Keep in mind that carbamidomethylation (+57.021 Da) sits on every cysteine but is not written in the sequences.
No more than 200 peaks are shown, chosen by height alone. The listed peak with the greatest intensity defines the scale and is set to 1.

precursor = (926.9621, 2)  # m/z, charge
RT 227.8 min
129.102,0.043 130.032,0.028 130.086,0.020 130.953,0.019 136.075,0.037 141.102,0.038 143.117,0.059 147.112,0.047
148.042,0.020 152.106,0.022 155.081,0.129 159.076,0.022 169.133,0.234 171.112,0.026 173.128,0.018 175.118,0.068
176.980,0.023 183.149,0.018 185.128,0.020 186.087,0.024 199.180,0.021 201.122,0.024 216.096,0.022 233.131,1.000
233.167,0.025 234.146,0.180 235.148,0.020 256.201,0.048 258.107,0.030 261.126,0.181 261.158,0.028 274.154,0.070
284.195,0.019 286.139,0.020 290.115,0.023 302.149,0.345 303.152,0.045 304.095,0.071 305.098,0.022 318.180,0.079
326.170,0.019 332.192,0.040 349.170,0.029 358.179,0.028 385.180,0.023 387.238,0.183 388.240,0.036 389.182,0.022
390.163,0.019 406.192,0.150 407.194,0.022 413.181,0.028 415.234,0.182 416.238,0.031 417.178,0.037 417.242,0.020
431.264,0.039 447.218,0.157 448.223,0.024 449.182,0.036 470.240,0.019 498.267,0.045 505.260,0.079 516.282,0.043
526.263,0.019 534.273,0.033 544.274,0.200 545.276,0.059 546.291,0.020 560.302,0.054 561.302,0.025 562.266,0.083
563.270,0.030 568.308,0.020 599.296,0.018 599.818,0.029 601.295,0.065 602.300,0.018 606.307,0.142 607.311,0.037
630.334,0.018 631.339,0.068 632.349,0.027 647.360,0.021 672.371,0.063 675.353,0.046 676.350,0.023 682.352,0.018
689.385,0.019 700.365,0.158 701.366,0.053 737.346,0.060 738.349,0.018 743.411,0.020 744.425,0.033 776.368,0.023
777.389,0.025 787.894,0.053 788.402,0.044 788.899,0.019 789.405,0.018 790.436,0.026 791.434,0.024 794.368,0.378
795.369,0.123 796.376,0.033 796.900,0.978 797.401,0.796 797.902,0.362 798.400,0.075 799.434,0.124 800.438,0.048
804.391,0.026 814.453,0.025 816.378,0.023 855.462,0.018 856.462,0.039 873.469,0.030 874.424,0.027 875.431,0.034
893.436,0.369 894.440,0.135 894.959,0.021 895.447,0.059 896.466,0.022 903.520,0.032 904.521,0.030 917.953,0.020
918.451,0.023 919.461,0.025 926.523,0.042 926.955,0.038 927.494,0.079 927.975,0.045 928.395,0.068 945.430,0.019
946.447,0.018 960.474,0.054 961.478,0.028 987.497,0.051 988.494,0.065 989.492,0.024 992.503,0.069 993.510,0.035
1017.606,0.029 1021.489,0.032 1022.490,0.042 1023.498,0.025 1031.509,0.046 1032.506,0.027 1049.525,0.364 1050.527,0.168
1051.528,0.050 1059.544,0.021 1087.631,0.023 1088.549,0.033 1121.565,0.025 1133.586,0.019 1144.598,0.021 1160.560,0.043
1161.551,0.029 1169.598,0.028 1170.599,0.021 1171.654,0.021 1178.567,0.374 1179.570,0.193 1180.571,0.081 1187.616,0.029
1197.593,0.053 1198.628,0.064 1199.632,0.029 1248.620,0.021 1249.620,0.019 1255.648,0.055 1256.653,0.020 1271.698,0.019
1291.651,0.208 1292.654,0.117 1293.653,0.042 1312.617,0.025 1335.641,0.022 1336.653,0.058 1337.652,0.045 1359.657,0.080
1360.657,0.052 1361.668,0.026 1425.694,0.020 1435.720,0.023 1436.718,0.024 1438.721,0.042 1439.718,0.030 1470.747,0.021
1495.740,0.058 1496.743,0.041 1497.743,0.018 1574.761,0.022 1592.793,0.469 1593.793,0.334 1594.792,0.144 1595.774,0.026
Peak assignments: [(147.11, "y1 +K"), (234.15, "y2 +S"), (349.17, "y3 +D"), (406.19, "y4 +G"), (505.26, "y5 +V"), (606.31, "y6 +T"), (737.35, "y7 +M"), (794.37, "y8 +G"), (893.44, "y9 +V"), (447.22, "y9++"), (992.50, "y10 +V"), (1049.53, "y11 +G"), (1178.57, "y12 +E"), (1291.65, "y13 +I"), (1438.72, "y14 +F"), (1495.74, "y15 +G"), (1592.79, "y16 +P"), (796.90, "y16++"), (261.13, "b2 +M[Oxidation]I"), (358.18, "b3 +P"), (562.27, "b5 +GF"), (675.35, "b6 +I"), (804.39, "b7 +E"), (960.47, "b9 +GV"), (1059.54, "b10 +V"), (129.10, "y1-H2O"), (130.09, "y1-NH3"), (875.43, "y9-H2O"), (1031.51, "y11-H2O"), (1160.56, "y12-H2O"), (787.89, "y16-H2O++"), (498.27, "b5-CH4SO"), (233.13, "a2"), (534.27, "a5"), (647.36, "a6"), (894.96, "prec-CH4SO++"), (917.95, "prec-H2O++"), (926.96, "prec++"), (155.08, "internal-PG"), (173.13, "internal-TV-CO"), (201.12, "internal-TV"), (261.16, "internal-FI"), (286.14, "internal-EGV"), (290.12, "internal-GMT"), (302.15, "internal-PGF"), (318.18, "internal-GFI"), (389.18, "internal-VGMT"), (415.23, "internal-IPGF"), (544.27, "internal-PGFIE"), (601.30, "internal-PGFIEG"), (235.15, "y2 13C"), (303.15, "internal-PGF 13C"), (407.19, "y4 13C"), (416.24, "internal-IPGF 13C"), (545.28, "internal-PGFIE 13C"), (563.27, "b5 13C"), (602.30, "internal-PGFIEG 13C"), (607.31, "y6 13C"), (738.35, "y7 13C"), (788.40, "y16-H2O++ 13C"), (788.90, "y16-H2O++ 13C2"), (789.41, "y16-H2O++ 13C3"), (795.37, "y8 13C"), (796.38, "y8 13C2"), (797.40, "y16++ 13C"), (797.90, "y16++ 13C2"), (798.40, "y16++ 13C3"), (894.44, "y9 13C"), (895.45, "y9 13C2"), (918.45, "prec-H2O++ 13C"), (961.48, "b9 13C"), (993.51, "y10 13C"), (1032.51, "y11-H2O 13C"), (1050.53, "y11 13C"), (1051.53, "y11 13C2"), (1179.57, "y12 13C"), (1180.57, "y12 13C2"), (1292.65, "y13 13C"), (1293.65, "y13 13C2"), (1439.72, "y14 13C"), (1496.74, "y15 13C"), (1497.74, "y15 13C2"), (1593.79, "y16 13C"), (1594.79, "y16 13C2")]
Leading candidate: M[Oxidation]IPGFIEGVVGMTVGDSK (secure)
Precursor neutral mass: 1851.910 Da | Order not fixed by the main ion series: M1-I2

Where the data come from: The sample: organism: Synechococcus; treatment: cyanophage infection. The peptides come from proteins digested with trypsin. How were the spectra acquired? On Q Exactive, using HCD.